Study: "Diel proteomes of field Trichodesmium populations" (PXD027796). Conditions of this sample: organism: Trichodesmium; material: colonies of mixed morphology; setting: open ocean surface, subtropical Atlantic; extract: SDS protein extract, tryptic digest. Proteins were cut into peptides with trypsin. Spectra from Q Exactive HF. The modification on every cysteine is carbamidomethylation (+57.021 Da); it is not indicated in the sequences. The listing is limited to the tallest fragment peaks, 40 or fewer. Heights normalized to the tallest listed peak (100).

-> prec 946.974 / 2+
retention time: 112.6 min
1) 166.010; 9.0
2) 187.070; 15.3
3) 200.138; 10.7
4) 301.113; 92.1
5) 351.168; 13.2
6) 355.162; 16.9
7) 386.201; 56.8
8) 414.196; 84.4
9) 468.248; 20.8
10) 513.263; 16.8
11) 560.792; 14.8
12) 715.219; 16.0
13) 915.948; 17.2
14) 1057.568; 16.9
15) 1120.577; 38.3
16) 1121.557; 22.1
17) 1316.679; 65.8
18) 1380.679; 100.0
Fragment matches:
351.168,y3 +GM[Oxidation]K
1380.679,y13
187.070,b2 +GE
301.113,b3 +N
414.196,b4 +I
513.263,b5 +V
1316.679,y13-CH4SO
386.201,a4
Candidate peptides:
- GENIVPYPQGTSTVVGM[Oxidation]K [90%]
Calculated monoisotopic mass: 1891.9350 Da; Explained intensity: 71%; Bond coverage: 5 of 17; Measured neutral mass: 1891.933 Da; Specificity: one end was not made by the enzyme; Residues the ladder does not order: G1-E2, P6-V15, G16-K18